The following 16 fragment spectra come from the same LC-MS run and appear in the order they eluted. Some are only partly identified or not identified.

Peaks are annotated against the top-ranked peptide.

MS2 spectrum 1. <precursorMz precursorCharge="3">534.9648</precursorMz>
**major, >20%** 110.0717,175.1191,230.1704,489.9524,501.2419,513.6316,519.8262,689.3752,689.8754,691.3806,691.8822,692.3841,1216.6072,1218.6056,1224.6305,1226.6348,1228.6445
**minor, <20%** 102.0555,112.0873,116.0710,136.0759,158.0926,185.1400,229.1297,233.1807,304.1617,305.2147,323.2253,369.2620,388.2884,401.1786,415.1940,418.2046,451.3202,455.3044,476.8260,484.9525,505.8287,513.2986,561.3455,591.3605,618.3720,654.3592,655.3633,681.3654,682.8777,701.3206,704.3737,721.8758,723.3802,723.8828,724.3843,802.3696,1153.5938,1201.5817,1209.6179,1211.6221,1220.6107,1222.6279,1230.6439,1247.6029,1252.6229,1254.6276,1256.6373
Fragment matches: 175.1191 y1 +R; 304.1617 y2 +E; 418.2046 y3 +N; 369.2620 b1^2 +(tmtpro)-K(tmtpro); 455.3044 b3^2 +TA; 519.8262 b4^2 +E; 158.0926 y1-NH3; 401.1786 y3-NH3; 501.2419 y4-CH4SO; 701.3206 y6-CH4SO; 802.3696 y7-CH4SO; 513.6316 prec-CH4SO^3; 102.0555 E immonium; 112.0873 R-NH3 immonium; 305.2147 intact tag
Possible sequences:
1. (tmtpro)-K(tmtpro)TAEM(ox)NER	0.90
Molecular formula: C54[13C]14H117N15[15N]4O22S
Calculated monoisotopic mass: 1601.8692 Da
Mass error: +2.1 ppm
Source protein: SWI/SNF-related matrix-associated actin-dependent regulator of chromatin subfamily A member 1 (SMARCA1, P28370)
Protein's organism: Homo sapiens
Observed mass: 1601.873 Da

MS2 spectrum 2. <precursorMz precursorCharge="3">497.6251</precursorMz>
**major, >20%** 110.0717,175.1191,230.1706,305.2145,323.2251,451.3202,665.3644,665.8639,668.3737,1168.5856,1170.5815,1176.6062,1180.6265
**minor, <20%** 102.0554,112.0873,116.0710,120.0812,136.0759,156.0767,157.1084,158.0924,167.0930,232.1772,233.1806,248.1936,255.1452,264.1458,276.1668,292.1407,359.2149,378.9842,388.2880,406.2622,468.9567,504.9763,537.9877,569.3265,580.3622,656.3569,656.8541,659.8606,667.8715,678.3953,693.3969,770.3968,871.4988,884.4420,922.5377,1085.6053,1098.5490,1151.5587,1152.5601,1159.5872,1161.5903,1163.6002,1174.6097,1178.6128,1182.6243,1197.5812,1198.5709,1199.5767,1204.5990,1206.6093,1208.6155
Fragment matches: 175.1191 y1 +R; 922.5377 y6; 1085.6053 y7 +Y; 406.2622 b1 +(tmtpro)-T; 569.3265 b2 +Y; 656.3569 b3 +S; 770.3968 b5 +GG; 884.4420 b6 +N; 157.1084 y1-H2O; 158.0924 y1-NH3; 112.0873 R-NH3 immonium; 136.0759 Y immonium; 305.2145 intact tag
Possible sequences:
1. (tmtpro)-TYSGGNK(tmtpro)R	0.90
Molecular formula: C52[13C]14H109N15[15N]4O19
Calculated monoisotopic mass: 1489.8498 Da
Mass error: +2.4 ppm
Observed mass: 1489.853 Da

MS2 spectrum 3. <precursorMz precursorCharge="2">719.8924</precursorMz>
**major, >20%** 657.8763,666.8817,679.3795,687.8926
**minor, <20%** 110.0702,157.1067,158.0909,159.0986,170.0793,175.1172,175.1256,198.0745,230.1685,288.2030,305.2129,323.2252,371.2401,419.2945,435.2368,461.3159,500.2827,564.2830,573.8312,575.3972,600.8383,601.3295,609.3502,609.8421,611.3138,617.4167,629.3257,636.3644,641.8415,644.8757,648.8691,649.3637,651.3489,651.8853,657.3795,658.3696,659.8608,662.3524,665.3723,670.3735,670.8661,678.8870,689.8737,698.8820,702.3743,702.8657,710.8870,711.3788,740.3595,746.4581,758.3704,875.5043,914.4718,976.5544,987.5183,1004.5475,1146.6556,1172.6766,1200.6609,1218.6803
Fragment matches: 175.1172 y1 +R; 288.2030 y2 +I; 435.2368 y3 +M(ox); 564.2830 y4 +E; 461.3159 b1 +(tmtpro)-R; 617.4167 b2 +R; 746.4581 b3 +E; 875.5043 b4 +E; 1004.5475 b5 +E; 157.1067 y1-H2O; 158.0909 y1-NH3; 371.2401 y3-CH4SO; 500.2827 y4-CH4SO; 629.3257 y5-CH4SO; 758.3704 y6-CH4SO; 914.4718 y7-CH4SO; 987.5183 b5-NH3; 1200.6609 b7-CH4SO; 976.5544 a5; 687.8926 prec-CH4SO^2; 710.8870 prec-H2O^2; 711.3788 prec-NH3^2; 305.2129 intact tag
Possible sequences:
1. (tmtpro)-RREEEM(ox)IR	0.90
Molecular formula: C52[13C]7H104N18[15N]2O19S
Calculated monoisotopic mass: 1437.7683 Da
Mass error: +1.4 ppm
Source protein: Paraspeckle component 1 (PSPC1, Q8WXF1)
Protein's organism: Homo sapiens
Observed mass: 1437.770 Da

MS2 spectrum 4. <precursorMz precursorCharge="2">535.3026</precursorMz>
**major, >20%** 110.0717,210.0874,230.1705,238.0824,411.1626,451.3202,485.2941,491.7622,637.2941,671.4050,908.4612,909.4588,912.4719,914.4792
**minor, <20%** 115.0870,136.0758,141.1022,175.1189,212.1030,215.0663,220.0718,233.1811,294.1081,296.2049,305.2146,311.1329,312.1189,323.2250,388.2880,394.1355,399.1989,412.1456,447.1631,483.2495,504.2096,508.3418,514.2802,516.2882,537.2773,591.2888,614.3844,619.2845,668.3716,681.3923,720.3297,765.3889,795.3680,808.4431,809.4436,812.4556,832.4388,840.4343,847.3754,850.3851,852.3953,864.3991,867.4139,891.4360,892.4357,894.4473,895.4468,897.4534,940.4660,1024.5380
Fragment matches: none made
Possible sequences: no reliable match
Observed mass: 1068.591 Da

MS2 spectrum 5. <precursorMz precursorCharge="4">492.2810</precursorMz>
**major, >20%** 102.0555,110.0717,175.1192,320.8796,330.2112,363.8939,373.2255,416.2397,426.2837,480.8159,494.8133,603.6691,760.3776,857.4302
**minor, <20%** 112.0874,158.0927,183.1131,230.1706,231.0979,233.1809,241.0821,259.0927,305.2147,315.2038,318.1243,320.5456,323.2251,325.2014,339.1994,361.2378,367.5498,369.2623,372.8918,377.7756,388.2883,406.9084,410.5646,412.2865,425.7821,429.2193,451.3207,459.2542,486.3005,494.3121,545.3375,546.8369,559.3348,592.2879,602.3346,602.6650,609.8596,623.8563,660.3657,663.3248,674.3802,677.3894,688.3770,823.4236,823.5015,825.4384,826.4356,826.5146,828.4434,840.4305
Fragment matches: 175.1192 y1 +R; 592.2879 y5; 663.3248 y6 +A; 760.3776 y7 +P; 857.4302 y8 +P; 429.2193 y8^2; 677.3894 b3 +(tmtpro)-RSE; 339.1994 b3^2; 158.0927 y1-NH3; 318.1243 y2-NH3; 660.3657 b3-NH3; 546.8369 b4-NH3^2; 102.0555 E immonium; 112.0874 R-NH3 immonium; 305.2147 intact tag
Possible sequences:
1. (tmtpro)-RSEK(tmtpro)PPAGSIC(cam)R	0.90
Molecular formula: C71[13C]14H146N22[15N]4O24S
Calculated monoisotopic mass: 1965.1075 Da
Mass error: -6.4 ppm
Source protein: Ribosomal RNA processing protein 1 homolog A (RRP1, P56182)
Protein's organism: Homo sapiens
Observed mass: 1965.095 Da

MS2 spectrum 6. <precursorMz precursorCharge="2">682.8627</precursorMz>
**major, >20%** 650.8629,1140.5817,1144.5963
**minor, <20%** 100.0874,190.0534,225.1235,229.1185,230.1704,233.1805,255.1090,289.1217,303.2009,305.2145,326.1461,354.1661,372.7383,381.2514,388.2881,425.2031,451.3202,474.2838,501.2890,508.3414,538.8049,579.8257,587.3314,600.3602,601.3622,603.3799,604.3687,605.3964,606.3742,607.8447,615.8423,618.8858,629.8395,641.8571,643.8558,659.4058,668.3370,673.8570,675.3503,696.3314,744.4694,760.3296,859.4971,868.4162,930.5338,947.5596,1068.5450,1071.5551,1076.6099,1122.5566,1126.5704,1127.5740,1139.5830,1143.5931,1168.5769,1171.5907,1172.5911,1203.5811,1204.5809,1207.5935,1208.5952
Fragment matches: 451.3202 y1 +K(tmtpro); 508.3414 y2 +G; 605.3964 y3 +P; 381.2514 y4^2 +R; 947.5596 y6 +AD; 474.2838 y6^2; 1076.6099 y7 +E; 538.8049 y7^2; 190.0534 b1 +(ac)-M(ox); 289.1217 b2 +V; 760.3296 b6; 744.4694 y4-NH3; 372.7383 y4-NH3^2; 859.4971 y5-NH3; 930.5338 y6-NH3; 579.8257 y8-NH3^2; 225.1235 b2-CH4SO; 354.1661 b3-CH4SO; 425.2031 b4-CH4SO; 696.3314 b6-CH4SO; 650.8629 prec-CH4SO^2; 673.8570 prec-H2O^2; 305.2145 intact tag
Possible sequences:
1. (ac)-M(ox)VEADRPGK(tmtpro)	0.99
Molecular formula: C51[13C]7H98N14[15N]2O19S
Calculated monoisotopic mass: 1363.7090 Da
Mass error: +1.3 ppm
Observed mass: 1363.711 Da

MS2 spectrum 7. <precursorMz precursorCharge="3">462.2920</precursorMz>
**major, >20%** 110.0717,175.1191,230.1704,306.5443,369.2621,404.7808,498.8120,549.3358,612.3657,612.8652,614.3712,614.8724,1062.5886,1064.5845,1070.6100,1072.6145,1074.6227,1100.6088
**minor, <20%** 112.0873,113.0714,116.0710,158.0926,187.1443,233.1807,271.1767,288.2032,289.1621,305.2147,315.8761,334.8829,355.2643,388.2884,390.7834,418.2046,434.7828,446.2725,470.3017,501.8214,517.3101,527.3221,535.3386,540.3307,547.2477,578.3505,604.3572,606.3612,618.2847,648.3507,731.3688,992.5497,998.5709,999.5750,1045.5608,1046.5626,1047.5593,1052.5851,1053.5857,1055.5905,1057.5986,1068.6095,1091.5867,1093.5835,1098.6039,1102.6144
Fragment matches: 175.1191 y1 +R; 288.2032 y2 +I; 446.2725 y4 +GT; 517.3101 y5 +A; 648.3507 y6 +M; 369.2621 b1^2 +(tmtpro)-K(tmtpro); 434.7828 b2^2 +M; 470.3017 b3^2 +A; 498.8120 b4^2 +G; 549.3358 b5^2 +T; 158.0926 y1-NH3; 271.1767 y2-NH3; 540.3307 b5-H2O^2; 112.0873 R-NH3 immonium; 305.2147 intact tag
Possible sequences:
1. (tmtpro)-K(tmtpro)MAGTIR	0.99
Molecular formula: C48[13C]14H111N13[15N]4O15S
Calculated monoisotopic mass: 1383.8517 Da
Mass error: +1.8 ppm
Source protein: Non-structural protein 1 (NS1, A0A6G5ZUG2)
Protein's organism: Influenza A
Observed mass: 1383.854 Da
Another precursor seems to contribute: (tmtpro)-K(tmtpro)AHGLLAEENR, 4+, precursor 462.28. Ions: 289.1621 y2; 418.2046 y3; 547.2477 y4; 618.2847 y5; 731.3688 y6

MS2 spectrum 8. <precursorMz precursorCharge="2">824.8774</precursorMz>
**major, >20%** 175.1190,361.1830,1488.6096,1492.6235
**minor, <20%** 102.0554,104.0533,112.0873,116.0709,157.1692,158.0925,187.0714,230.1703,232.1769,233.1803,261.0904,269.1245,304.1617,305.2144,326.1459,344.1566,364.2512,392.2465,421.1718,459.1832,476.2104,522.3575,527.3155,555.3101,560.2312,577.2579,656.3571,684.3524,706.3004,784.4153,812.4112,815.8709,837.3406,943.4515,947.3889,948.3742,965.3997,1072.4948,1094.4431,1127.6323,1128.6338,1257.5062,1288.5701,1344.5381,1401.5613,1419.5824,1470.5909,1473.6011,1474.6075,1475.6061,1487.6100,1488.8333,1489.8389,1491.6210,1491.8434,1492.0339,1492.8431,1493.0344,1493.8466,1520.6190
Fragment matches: 175.1190 y1 +R; 304.1617 y2 +E; 361.1830 y3 +G; 476.2104 y4 +D; 577.2579 y5 +T; 706.3004 y6 +E; 837.3406 y7 +M; 965.3997 y8 +Q; 1094.4431 y9 +E; 1257.5062 y10 +Y; 392.2465 b1 +(tmtpro)-S; 555.3101 b2 +Y; 684.3524 b3 +E; 812.4112 b4 +Q; 943.4515 b5 +M; 1072.4948 b6 +E; 1288.5701 b8 +TD; 158.0925 y1-NH3; 344.1566 y3-NH3; 459.1832 y4-NH3; 560.2312 y5-NH3; 947.3889 y8-H2O; 948.3742 y8-NH3; 364.2512 a1; 527.3155 a2; 656.3571 a3; 784.4153 a4; 815.8709 prec-H2O^2; 187.0714 int. GE; 261.0904 int. ME; 421.1718 int. YEQ; 102.0554 E immonium; 104.0533 M immonium; 112.0873 R-NH3 immonium; 305.2144 intact tag
Possible sequences:
1. (tmtpro)-SYEQMETDGER	0.99
Molecular formula: C61[13C]7H106N16[15N]2O27S
Calculated monoisotopic mass: 1647.7371 Da
Mass error: +1.9 ppm
Source protein: Nucleoprotein (NP, A0A516TQ93)
Protein's organism: Influenza A
Observed mass: 1647.740 Da

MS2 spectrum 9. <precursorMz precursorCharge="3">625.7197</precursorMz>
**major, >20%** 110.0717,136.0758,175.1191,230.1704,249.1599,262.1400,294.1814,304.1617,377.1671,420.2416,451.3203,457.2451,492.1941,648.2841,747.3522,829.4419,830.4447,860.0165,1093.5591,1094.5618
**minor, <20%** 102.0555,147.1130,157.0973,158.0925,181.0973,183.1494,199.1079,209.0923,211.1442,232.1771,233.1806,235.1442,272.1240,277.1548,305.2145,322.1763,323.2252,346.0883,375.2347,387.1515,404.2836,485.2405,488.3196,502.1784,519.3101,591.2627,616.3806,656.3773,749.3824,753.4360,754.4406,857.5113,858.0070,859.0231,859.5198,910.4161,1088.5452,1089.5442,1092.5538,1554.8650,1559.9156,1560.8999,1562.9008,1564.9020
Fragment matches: 451.3203 y1 +K(tmtpro); 420.2416 b1 +(tmtpro)-D; 656.3773 b7^2; 102.0555 E immonium; 305.2145 intact tag
Possible sequences:
1. (tmtpro)-DK(tmtpro)ETASAIK(tmtpro)	0.25
2. another sequence or form	0.75
Observed mass: 1874.137 Da

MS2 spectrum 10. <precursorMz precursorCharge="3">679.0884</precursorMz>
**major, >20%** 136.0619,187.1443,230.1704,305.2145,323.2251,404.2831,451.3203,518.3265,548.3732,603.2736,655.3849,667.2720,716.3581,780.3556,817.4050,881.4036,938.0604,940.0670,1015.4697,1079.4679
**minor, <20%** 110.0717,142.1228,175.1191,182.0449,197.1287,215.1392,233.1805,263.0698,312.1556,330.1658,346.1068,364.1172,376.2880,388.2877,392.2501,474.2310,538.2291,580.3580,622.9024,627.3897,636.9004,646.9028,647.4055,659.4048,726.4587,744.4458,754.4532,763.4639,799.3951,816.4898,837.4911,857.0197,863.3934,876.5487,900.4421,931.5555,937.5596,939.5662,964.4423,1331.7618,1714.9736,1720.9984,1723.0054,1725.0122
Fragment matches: none made
Possible sequences: not identified
Observed mass: 2034.243 Da

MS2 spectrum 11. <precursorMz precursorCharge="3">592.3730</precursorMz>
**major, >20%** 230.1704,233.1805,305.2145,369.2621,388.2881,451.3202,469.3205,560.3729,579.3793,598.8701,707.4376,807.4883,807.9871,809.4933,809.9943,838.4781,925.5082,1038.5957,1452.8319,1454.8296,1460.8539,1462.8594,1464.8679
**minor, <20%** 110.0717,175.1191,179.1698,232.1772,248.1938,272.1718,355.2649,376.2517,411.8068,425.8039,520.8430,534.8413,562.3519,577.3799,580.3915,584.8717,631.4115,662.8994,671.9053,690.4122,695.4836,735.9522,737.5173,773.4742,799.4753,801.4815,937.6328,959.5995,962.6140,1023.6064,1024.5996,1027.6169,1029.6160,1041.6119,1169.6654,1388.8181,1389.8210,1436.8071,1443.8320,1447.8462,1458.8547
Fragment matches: 451.3202 y1 +K(tmtpro); 579.3793 y2 +Q; 707.4376 y3 +Q; 838.4781 y4 +M; 925.5082 y5 +S; 1038.5957 y6 +L; 737.5173 b1 +(tmtpro)-K(tmtpro); 369.2621 b1^2; 425.8039 b2^2 +L; 937.6328 b3 +S; 469.3205 b3^2; 534.8413 b4^2 +M; 598.8701 b5^2 +Q; 662.8994 b6^2 +Q; 562.3519 y2-NH3; 690.4122 y3-NH3; 305.2145 intact tag
Possible sequences:
1. (tmtpro)-K(tmtpro)LSMQQK(tmtpro)	0.99
Molecular formula: C60[13C]21H142N14[15N]6O20S
Calculated monoisotopic mass: 1774.0957 Da
Mass error: +0.8 ppm
Source protein: 17S U2 SnRNP complex component HTATSF1 (HTATSF1, O43719)
Protein's organism: Homo sapiens
Observed mass: 1774.097 Da

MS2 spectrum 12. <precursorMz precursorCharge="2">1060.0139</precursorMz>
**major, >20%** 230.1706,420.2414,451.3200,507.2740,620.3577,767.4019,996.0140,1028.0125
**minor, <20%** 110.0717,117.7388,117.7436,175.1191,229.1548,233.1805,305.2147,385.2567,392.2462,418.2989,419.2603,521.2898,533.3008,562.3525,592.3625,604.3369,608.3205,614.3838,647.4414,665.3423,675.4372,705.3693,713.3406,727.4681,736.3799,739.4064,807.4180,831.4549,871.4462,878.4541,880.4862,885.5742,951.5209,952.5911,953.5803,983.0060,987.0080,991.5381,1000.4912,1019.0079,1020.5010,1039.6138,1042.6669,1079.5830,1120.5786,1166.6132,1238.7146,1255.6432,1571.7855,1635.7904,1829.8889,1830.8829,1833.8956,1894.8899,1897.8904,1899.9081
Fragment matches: 175.1191 y1 +R; 705.3693 y6; 420.2414 b1 +(tmtpro)-D; 521.2898 b2 +T; 608.3205 b3 +S; 665.3423 b4 +G; 736.3799 b5 +A; 807.4180 b6 +A; 878.4541 b7 +A; 991.5381 b8 +L; 1120.5786 b9 +E; 1635.7904 y16-CH4SO; 392.2462 a1; 1028.0125 prec-CH4SO^2; 305.2147 intact tag
Possible sequences:
1. (tmtpro)-DTSGAAALEM(ox)M(ox)SQAMIR	0.75
2. (tmtpro)-DTSGAAALEM(ox)MSQAM(ox)IR	0.05
3. (tmtpro)-DTSGAAALEMM(ox)SQAM(ox)IR	0.05
The site of the modification is ambiguous.
Source protein: RNA polymerase II-associated factor 1 homolog (PAF1, Q8N7H5)
Protein's organism: Homo sapiens
Observed mass: 2118.013 Da
Another precursor seems to contribute: (tmtpro)-NNAYLAQSPQLYK(tmtpro), 2+, precursor 1059.61. Ions: 451.3200 y1; 533.3008 b2; 604.3369 b3; 614.3838 y2; 727.4681 y3; 767.4019 b4; 880.4862 b5; 951.5209 b6; 1039.6138 y6; 1079.5830 b7; 1166.6132 b8; 1238.7146 y8

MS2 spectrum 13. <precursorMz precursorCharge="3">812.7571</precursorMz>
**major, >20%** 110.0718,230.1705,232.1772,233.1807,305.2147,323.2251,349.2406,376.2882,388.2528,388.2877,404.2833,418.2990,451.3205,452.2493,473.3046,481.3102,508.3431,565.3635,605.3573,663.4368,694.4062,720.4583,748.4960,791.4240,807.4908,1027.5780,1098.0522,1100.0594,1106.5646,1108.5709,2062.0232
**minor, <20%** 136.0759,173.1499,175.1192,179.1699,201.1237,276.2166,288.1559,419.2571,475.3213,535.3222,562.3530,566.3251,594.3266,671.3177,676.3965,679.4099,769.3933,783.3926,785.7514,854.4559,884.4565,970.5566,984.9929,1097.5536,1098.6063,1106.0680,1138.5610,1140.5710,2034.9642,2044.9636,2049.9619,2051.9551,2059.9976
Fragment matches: none made
Possible sequences: unknown
Observed mass: 2435.249 Da

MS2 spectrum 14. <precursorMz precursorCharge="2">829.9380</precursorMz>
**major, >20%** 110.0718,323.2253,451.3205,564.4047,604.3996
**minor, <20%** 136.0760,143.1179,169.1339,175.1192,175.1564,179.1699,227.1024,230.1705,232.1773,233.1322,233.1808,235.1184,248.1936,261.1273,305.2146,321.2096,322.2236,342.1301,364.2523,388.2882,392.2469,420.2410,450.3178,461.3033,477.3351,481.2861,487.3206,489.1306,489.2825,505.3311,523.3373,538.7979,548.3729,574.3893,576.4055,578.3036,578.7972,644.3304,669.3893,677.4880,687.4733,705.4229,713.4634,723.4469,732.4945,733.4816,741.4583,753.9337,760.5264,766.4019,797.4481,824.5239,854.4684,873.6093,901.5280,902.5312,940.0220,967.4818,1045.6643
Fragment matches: none made
Possible sequences: unassigned
Observed mass: 1657.861 Da

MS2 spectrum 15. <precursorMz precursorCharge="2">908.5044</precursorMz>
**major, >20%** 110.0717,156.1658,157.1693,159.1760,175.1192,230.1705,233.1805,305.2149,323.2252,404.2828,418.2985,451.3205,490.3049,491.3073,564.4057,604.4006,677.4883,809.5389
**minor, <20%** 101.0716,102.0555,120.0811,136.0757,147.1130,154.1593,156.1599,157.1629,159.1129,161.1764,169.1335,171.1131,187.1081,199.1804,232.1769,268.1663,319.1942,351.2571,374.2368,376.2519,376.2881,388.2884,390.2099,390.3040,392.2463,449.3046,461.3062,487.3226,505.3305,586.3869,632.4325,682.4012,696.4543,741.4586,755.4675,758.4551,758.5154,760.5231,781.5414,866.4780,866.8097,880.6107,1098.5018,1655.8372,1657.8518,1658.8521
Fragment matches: none made
Possible sequences: unknown
Observed mass: 1814.994 Da

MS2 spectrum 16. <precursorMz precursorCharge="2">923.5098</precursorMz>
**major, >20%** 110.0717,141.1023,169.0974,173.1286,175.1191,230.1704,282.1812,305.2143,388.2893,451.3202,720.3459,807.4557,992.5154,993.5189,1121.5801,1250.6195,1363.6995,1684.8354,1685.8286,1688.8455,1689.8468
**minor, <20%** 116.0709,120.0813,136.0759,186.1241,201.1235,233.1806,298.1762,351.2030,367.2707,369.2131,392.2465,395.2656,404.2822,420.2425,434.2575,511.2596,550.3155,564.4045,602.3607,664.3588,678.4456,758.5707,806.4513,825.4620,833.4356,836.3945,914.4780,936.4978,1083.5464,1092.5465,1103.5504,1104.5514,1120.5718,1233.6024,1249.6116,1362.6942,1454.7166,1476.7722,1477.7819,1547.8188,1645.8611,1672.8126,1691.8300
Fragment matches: none made
Possible sequences: none found
Observed mass: 1845.005 Da

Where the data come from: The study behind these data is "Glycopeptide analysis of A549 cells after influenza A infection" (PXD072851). Experimental condition: organism: Homo sapiens; influenza A virus; strain: A549; material: cells; fraction: F14. Proteins were proteolysed with trypsin. The data were collected using HCD fragmentation.